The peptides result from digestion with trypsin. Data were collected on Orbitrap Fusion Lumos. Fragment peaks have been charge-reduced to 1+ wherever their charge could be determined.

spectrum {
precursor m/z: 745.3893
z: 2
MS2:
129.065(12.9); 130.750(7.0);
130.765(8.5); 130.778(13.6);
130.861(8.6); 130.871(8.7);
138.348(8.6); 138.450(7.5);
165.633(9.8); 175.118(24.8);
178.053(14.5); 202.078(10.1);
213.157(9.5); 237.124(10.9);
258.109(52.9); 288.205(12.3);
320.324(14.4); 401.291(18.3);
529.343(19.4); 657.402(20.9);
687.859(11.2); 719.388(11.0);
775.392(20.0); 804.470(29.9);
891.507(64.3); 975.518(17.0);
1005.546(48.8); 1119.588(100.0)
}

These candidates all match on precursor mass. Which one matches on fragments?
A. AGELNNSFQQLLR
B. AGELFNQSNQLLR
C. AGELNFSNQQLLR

A (AGELNNSFQQLLR). Series b and y, matched ions: 11 for A, 7 for B and 9 for C.

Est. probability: 99%
Peak identities: 129.065: b2, 175.118: y1, 258.109: b3, 288.205: y2, 401.291: y3, 529.343: y4, 657.402: y5, 804.470: y6, 891.507: y7, 1005.546: y8, 1119.588: y9